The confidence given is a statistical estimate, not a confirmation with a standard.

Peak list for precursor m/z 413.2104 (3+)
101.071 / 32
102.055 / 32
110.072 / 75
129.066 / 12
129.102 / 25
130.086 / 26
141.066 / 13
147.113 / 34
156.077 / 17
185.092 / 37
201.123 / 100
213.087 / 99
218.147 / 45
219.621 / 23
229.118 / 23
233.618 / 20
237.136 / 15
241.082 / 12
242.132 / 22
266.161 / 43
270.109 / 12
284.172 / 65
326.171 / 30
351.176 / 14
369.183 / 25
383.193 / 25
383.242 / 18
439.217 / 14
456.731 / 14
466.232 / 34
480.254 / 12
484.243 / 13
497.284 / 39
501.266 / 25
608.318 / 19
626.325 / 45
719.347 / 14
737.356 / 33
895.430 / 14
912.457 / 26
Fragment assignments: 101.07: Q immonium | 102.06: E immonium | 110.07: H immonium | 129.10: y1-H2O | 130.09: y1-NH3 | 147.11: y1 | 185.09: a2 | 201.12: internal DL-CO | 213.09: b2 | 229.12: internal DL | 237.14: internal VH | 266.16: y2-H2O | 284.17: y2 | 326.17: b3 | 351.18: internal NVH | 369.18: y6-NH3++ | 383.19: b4 | 383.24: y3 | 456.73: y8++ | 466.23: b5-H2O | 480.25: y4-NH3 | 484.24: b5 | 497.28: y4 | 608.32: y5-H2O | 626.33: y5 | 737.36: y6-NH3 | 895.43: y8-NH3 | 912.46: y8
Best hit: PDLGTQENVHK 99%
Modified residues: none | Molecular formula: C52H84N16O19 | Theoretical neutral mass: 1236.6099 Da | Explained intensity: 81% | Bonds covered: 9 of 10 | From protein: Phosphatidylinositol transfer protein alpha isoform (Pitpna, P53810) | Position in protein: 118-128 | Taxon: Mus musculus

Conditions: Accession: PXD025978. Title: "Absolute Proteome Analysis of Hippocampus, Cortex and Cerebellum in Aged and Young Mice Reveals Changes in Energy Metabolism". The origin of the sample is Mus musculus. Conditions of this sample: strain: C57BL/10J; extract: SDS lysate, MED FASP LysC and trypsin digest. The protein sample was treated with trypsin for digestion. Acquired on Q Exactive HF with HCD.